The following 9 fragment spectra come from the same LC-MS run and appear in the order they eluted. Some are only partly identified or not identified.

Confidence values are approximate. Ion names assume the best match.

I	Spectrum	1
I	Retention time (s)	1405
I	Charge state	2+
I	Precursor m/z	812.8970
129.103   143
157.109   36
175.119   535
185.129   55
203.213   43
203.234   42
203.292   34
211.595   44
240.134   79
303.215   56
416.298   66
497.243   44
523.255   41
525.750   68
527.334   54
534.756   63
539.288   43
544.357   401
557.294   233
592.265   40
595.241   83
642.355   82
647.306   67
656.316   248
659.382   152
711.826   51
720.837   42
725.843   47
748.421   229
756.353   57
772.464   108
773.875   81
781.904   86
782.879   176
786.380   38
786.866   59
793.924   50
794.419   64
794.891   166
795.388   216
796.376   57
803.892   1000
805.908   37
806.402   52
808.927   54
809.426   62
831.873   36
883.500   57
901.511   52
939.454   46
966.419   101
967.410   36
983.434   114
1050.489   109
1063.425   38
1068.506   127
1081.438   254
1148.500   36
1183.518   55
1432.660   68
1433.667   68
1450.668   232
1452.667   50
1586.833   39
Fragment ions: y1 +R (175.12), y2 +K (303.22), y3 +L (416.30), y4 +Q (544.36), y5 +D (659.38), y6 +I (772.46), y7 +E(ca) (939.45), y8 +E (1068.51), y8 2+ (534.76), y9 +D (1183.52), y9 2+ (592.27), y10 2+ +K (656.32), y11 2+ +E (720.84), y12 2+ +A (756.35), b2 +IA (185.13), b5 +EKD (557.29), b8 +EE(ca)I (966.42), b9 +D (1081.44), b12 +QLK (1450.67), b12 2+ (725.84), y1-H2O (157.11), y4-NH3 (527.33), y5-NH3 (642.36), y8-H2O (1050.49), y8-H2O 2+ (525.75), y10-H2O 2+ (647.31), y11-H2O 2+ (711.83), b5-H2O (539.29), b9-H2O (1063.43), b12-H2O (1432.66), b12-NH3 (1433.67), precursor-H2O 2+ (803.89)
Candidates, best first:
1. IAEKDEEIDQLKR and a calcium ion in place of two protons (+37.947 Da), position not fixed by the fragments, 0.90

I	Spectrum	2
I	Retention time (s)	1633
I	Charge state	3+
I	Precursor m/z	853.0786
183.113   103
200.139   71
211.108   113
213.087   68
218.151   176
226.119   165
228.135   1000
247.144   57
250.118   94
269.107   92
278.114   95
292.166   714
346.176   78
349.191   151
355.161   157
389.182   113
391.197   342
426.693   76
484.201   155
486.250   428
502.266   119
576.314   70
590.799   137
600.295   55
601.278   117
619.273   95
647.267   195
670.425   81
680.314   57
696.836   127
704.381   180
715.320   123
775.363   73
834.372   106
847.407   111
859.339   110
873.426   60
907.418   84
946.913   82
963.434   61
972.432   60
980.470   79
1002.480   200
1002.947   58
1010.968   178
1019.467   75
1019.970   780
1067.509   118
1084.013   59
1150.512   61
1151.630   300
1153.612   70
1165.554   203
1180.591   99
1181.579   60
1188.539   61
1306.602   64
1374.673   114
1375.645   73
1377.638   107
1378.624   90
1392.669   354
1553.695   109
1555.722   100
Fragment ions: y2 +AK (218.15), y3 +M (349.19), y4 +H (486.25), y5 +N(deam) (601.28), y6 +N (715.32), y7 2+ +H (426.69), y8 +K (980.47), y9 +S (1067.51), y10 +L (1180.59), y10 2+ (590.80), y12 +PD (1392.67), y12 2+ (696.84), y13 +Y (1555.72), y15 2+ +EE (907.42), y17 2+ +PQ (1019.97), y18 2+ +K (1084.01), b2 +LN (228.14), b3 +Y (391.20), b9 (1165.55), b11 +PD (1377.64), y12-H2O (1374.67), y12-NH3 (1375.65), y14-NH3 2+ (834.37), y17-H2O 2+ (1010.97), b2-NH3 (211.11), b4-NH3 (502.27), b11-H2O 2+ (680.31), a2 (200.14), precursor-NH3 3+ (847.41), int(PD) (213.09), int(PQ) (226.12), int(NY-CO) (250.12), int(HM) (269.11), int(NY) (278.11), int(YK) (292.17), int(PQE) (355.16), int(PQEE) (484.20), int(PQEEY) (647.27)
Candidates, best first:
1. LNYKPQEEYPDLSKHNN(deam)HMAK, 0.70
2. LNYKPQEEYPDLSKHN(deam)NHMAK, 0.25
The peaks do not settle the modification site.

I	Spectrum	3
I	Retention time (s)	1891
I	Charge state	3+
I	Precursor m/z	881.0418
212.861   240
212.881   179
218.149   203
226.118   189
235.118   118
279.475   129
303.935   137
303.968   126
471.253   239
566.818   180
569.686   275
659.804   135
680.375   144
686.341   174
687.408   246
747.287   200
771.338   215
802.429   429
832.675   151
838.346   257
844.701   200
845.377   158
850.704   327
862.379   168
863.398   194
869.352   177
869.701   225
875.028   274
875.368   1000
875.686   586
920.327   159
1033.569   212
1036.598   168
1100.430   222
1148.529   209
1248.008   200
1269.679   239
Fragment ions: y2 +AK (218.15), y6 (687.41), y7 +D (802.43), y10 +C(cam)AD (1148.53), y13 2+ +LLE(ca) (771.34), b4 (471.25), b9 (1100.43), b12 2+ +LLE(ca) (747.29), b15 2+ +C(cam)AD (920.33), b21 2+ (1248.01), precursor-H2O 3+ (875.03), precursor-NH3 3+ (875.37)
Candidates, best first:
1. VNKEC(cam)C(cam)HGDLLEC(cam)ADDRAELAK and a calcium ion in place of two protons (+37.947 Da), position not fixed by the fragments, 0.40

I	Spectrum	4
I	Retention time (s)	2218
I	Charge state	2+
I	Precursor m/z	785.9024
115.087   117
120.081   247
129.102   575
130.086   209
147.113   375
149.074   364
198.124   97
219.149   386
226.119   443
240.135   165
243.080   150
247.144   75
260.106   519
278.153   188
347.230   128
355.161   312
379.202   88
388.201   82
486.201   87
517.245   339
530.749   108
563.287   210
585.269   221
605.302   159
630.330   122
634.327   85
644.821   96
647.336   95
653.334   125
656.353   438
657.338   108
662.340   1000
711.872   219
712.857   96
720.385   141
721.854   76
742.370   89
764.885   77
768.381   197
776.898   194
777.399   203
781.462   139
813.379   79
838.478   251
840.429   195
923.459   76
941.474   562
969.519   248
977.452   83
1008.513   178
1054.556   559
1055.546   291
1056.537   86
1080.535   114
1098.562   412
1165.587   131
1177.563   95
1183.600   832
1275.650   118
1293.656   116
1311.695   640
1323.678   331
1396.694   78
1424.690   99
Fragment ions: no ion series assigned
Candidates, best first: not identified

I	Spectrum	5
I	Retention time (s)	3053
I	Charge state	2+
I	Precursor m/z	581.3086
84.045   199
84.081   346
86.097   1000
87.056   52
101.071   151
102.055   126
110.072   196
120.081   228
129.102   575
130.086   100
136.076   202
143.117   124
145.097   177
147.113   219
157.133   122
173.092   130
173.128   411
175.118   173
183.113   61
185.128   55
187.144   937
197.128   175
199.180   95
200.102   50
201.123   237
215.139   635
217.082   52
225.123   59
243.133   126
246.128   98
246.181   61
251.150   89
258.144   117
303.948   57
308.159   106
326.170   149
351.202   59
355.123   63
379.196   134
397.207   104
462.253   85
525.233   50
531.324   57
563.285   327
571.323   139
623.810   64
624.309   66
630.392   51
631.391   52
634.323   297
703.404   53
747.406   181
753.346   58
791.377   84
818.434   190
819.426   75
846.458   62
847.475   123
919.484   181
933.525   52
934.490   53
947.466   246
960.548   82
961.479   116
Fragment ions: y1 +K (147.11), y3 +TM (379.20), y5 +PS (563.29), y6 +A (634.32), y7 +L (747.41), y8 +A (818.43), y9 +T (919.48), b2 +EI (243.13), y1-H2O (129.10), y1-NH3 (130.09), b2-H2O (225.12), b3-H2O (326.17), b4-H2O (397.21), a1 (102.06), a2 (215.14), Imm-E-H2O (84.05), Imm-K-NH3 (84.08), Imm-L/I (86.10)
Candidates, best first:
1. EITALAPSTMK, 0.85

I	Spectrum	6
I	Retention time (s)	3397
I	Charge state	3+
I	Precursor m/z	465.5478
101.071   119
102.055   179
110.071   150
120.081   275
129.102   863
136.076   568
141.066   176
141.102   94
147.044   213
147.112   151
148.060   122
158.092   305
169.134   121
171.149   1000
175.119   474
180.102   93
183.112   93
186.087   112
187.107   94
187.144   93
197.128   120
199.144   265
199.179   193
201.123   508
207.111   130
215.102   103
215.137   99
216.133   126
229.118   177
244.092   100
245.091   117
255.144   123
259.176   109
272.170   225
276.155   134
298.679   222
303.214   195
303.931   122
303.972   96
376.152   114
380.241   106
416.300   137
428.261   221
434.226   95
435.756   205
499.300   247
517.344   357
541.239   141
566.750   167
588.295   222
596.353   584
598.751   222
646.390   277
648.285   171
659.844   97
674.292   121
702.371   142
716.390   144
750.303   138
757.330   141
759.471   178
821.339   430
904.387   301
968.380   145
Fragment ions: no ion series assigned
Candidates, best first: none found

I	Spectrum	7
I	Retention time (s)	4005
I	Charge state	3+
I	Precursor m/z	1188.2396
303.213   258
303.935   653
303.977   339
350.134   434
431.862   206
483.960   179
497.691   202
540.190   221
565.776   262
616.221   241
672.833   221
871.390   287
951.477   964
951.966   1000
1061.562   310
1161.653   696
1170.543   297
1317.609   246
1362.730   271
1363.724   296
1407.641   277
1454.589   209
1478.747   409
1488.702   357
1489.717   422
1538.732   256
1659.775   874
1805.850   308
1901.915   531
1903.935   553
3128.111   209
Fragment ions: y2 +KR (303.21), y10 (1161.65), y13 +GGS (1362.73), y18 (1901.92), b3 +FSD (350.13), b10 2+ (565.78), b12 2+ +LT (672.83), b14 +WE (1659.78), int(PPDDD) (540.19), y13 iso1 (1363.72)
Candidates, best first:
1. FSDITKDSVHLTWEPPDDDGGSPLTGYVVEKR as its M+2 isotope, 0.60

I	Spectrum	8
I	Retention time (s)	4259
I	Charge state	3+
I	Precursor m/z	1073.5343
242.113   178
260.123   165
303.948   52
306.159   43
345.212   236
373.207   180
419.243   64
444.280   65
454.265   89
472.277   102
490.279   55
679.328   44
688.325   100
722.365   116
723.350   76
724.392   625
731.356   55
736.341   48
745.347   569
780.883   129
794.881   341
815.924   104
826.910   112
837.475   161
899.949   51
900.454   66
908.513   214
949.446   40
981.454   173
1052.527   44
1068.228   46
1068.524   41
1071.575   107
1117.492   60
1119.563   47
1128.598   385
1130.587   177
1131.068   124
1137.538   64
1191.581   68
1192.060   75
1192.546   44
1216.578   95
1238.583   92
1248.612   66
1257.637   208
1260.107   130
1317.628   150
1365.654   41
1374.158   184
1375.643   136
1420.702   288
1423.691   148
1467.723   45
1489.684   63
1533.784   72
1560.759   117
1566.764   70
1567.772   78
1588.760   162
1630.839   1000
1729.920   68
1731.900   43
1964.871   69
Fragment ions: y2 +MR (306.16), y3 +I (419.24), y4 +A (490.28), y6 +PH (724.39), y7 +L (837.48), y8 +A (908.51), y9 +Y (1071.58), y10 +G (1128.60), y11 +E (1257.64), y12 +Y (1420.70), y13 +I (1533.78), y14 +P (1630.84), y14 2+ (815.92), y15 +V (1729.92), y23 2+ (1260.11), y24 2+ +D (1317.63), y25 2+ +L (1374.16), y26 2+ +V (1423.69), b3 +TTG (260.12), b4 +I (373.21), b5 +V (472.28), b10 (981.45), b12 +GV (1137.54), b13 +T (1238.58), b14 +H (1375.64), b14 2+ (688.33), b15 +N (1489.68), b15 2+ (745.35), b16 +V (1588.76), b16 2+ (794.88), b18 2+ +PI (899.95), y25-NH3 2+ (1365.65), b3-H2O (242.11), b5-H2O (454.27), b15-H2O 2+ (736.34), a4 (345.21), a5 (444.28), a16 (1560.76), b18 2+ iso1 (900.45)
Candidates, best first:
1. TTGIVLDSGDGVTHNVPIYEGYALPHAIMR + a sodium ion in place of a proton (+21.982 Da) (site open), 0.90

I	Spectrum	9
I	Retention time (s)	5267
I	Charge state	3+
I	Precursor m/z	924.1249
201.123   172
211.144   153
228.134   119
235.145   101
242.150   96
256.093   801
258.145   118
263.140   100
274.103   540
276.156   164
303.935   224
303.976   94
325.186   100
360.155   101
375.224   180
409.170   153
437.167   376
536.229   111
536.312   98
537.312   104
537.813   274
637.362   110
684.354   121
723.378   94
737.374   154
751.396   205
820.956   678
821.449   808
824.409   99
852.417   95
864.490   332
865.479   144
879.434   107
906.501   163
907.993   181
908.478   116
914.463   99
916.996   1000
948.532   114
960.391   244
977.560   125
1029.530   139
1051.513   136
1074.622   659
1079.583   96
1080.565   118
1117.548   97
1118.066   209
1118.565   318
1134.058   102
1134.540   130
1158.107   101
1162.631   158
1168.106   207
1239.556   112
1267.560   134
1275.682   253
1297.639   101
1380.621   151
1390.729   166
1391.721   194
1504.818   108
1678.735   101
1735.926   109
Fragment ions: no ion series assigned
Candidates, best first: not identified

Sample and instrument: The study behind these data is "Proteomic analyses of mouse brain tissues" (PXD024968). organism=Mus musculus. Proteins were cut into peptides with trypsin. Acquired on Q Exactive HF with HCD.